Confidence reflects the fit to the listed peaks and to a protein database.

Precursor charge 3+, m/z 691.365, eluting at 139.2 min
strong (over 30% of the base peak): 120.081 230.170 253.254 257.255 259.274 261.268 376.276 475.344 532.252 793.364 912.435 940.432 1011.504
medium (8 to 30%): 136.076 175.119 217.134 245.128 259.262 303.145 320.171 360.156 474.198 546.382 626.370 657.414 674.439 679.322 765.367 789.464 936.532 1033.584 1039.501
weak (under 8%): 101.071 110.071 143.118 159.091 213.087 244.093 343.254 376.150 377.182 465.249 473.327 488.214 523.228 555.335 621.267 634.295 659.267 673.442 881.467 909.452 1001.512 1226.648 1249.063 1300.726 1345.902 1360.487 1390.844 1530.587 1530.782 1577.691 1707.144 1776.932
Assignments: y1 +K[+229.1629] = 376.276 | y2 +V = 475.344 | y3 +A = 546.382 | y4 +Q = 674.439 | y5 +D = 789.464 | y6 +F = 936.532 | y7 +P = 1033.584 | b2 +YR = 320.171 | b4 +PD = 532.252 | b5 +F = 679.322 | b6 +N = 793.364 | b7 +F = 940.432 | b8 +V = 1039.501 | y4-NH3 = 657.414 | b2-NH3 = 303.145 | a6 = 765.367 | a7 = 912.435 | a8 = 1011.504 | int PD = 213.087 | int PF-CO = 217.134 | int DQ = 244.093 | int PF = 245.128 | int PDF = 360.156 | int PDFN = 474.198 | int PFDQ = 488.214 | int PDFNF = 621.267 | Q immonium = 101.071 | F immonium = 120.081 | Y immonium = 136.076 | cleaved tag = 230.170
Plausible peptides: {"YRPDFNFVPFDQAVK[+229.1629]": "almost certain, 99%"}
Mods: a TMT 6/10/11-plex tag on K15
Formula: C96[13C]4H143N22[15N]O25
Theoretical neutral mass: 2071.0730 Da
Explained intensity: 68%
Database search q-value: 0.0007
Protein's organism: Mytilus galloprovincialis
Observed mass: 2071.073 Da
Residues the ladder does not order: Y1-R2, P3-D4

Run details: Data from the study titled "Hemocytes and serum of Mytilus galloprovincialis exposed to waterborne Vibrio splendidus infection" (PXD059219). The biological source of the sample is Mytilus galloprovincialis. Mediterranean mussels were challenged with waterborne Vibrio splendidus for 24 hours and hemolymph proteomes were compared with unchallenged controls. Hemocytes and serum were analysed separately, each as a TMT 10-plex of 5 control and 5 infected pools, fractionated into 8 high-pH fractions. The sample: run type: fraction series; material: hemocytes; tmt mix: 5 control and 5 Vibrio splendidus infected pools; fraction: high pH fraction 5. The proteins underwent trypsin digestion. The data come from LTQ Orbitrap Elite.